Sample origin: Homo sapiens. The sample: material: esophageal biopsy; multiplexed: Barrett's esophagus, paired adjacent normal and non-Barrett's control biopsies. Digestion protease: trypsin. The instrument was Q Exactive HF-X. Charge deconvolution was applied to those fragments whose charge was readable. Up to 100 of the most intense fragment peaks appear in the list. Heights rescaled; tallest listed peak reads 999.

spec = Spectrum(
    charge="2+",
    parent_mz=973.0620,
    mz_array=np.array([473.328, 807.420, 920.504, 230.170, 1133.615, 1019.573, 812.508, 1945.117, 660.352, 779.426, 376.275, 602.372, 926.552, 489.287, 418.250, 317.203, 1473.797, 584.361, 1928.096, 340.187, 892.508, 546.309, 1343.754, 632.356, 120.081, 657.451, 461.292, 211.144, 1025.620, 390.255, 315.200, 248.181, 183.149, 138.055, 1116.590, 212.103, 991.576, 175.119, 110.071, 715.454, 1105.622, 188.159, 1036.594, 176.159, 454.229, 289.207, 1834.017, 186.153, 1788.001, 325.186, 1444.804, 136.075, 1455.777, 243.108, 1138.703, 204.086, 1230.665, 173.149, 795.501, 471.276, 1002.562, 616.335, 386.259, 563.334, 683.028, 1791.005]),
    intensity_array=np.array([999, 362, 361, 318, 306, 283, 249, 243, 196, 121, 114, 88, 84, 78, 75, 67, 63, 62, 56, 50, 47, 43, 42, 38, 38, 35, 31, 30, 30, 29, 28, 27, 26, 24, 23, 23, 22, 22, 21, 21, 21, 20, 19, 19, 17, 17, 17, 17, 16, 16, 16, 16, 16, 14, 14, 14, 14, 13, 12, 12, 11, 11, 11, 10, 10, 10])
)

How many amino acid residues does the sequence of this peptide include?
14 amino acid residues.

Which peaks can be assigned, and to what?
* 120.081 = immonium F
* 183.149 = internal PL-CO
* 211.144 = internal PL
* 212.103 = internal NP
* 230.170 = cleaved tag
* 243.108 = internal AGN
* 289.207 = a1
* 317.203 = b1
* 325.186 = internal NPL
* 340.187 = internal PLE
* 376.275 = y1
* 390.255 = a2
* 418.250 = b2
* 454.229 = internal NPLE
* 461.292 = a3
* 471.276 = b3-H2O
* 473.328 = y2
* 489.287 = b3
* 546.309 = b4
* 584.361 = y3-H2O
* 602.372 = y3
* 632.356 = a5
* 660.352 = b5
* 715.454 = y4
* 779.426 = a6
* 807.420 = b6
* 812.508 = y5
* 892.508 = a7
* 920.504 = b7
* 926.552 = y6
* 991.576 = a8
* 1019.573 = b8
* 1025.620 = y7
* 1105.622 = a9
* 1116.590 = b9-NH3
* 1133.615 = b9
* 1138.703 = y8
* 1230.665 = b10
* 1343.754 = b11
* 1455.777 = b12-NH3
* 1945.117 = precursor

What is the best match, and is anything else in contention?
(tmt)-STAGNFLVNPLEPK(tmt) [99%]

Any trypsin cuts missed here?
None.

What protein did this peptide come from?
SRSF protein kinase 1 (SRPK1, Q96SB4), residues 473 to 486.

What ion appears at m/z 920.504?
The peak at m/z 920.504 belongs to b7, i.e. the first 7 residues (STAGNFL), charge 1+.